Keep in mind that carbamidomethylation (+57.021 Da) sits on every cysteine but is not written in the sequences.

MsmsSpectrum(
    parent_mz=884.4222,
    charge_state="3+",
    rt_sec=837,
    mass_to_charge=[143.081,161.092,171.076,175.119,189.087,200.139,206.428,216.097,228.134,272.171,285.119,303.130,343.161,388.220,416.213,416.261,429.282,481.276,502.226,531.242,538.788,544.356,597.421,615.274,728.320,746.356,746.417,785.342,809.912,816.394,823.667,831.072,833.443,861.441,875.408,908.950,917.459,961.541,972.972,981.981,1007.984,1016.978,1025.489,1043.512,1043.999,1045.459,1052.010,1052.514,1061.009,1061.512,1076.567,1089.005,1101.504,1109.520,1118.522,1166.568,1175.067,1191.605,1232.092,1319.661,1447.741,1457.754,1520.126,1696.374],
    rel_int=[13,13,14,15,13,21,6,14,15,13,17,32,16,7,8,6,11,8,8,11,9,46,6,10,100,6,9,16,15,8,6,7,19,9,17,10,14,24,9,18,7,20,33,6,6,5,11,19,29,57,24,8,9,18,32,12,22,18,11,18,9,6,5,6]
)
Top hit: STNLDASENTGNKQDDKSSDKQLR
Confidence: 0.99
Elemental formula: C104H175N35O46
Theoretical neutral mass: 2650.2430 Da
Bond coverage: 18 of 23
Source protein: Protein ELYS (AHCTF1, Q8WYP5)
Location: 1908-1931
Species: Homo sapiens
Measured neutral mass: 2650.245 Da
Interpreted peaks:
* 1061.512 = y19^2+ iso1
* 544.356 = y4
* 1025.489 = y18^2+
* 303.130 = b3
* 1061.009 = y19^2+
* 961.541 = y8
* 1076.567 = y9
* 1175.067 = y21^2+
* 200.139 = internal-NL-28
* 1016.978 = y18-17^2+
* 833.443 = y7
* 1052.514 = y19-17^2+
* 1109.520 = y20-18^2+
* 1191.605 = y10
* 1319.661 = y11
* 981.981 = y17^2+
* 285.119 = b3-18
* 343.161 = internal-NLD
* 175.119 = y1
* 809.912 = y14^2+
* 228.134 = internal-NL
* 917.459 = y16^2+
* 171.076 = b2-18
* 216.097 = internal-TN
* 189.087 = b2
* 161.092 = a2
* 1166.568 = y21-17^2+
* 1232.092 = y22^2+
* 1052.010 = y19-18^2+
* 531.242 = b5
* 908.950 = y16-17^2+
* 538.788 = y9^2+
* 972.972 = y17-18^2+
* 1447.741 = y12
* 746.417 = y6
* 481.276 = y8^2+
* 416.213 = b4
* 388.220 = a4
* 416.261 = y3
* 1045.459 = b20-18^2+

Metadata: Species: Homo sapiens. Sample details: clinical group: histologically normal; time: fetal; material: ovary; extract: basic reversed-phase peptide fractionation; method: basic reversed-phase fractionation, LTQ Orbitrap Elite; fraction: 06. Digestion of the proteins employed trypsin. Method used for fragmentation: HCD.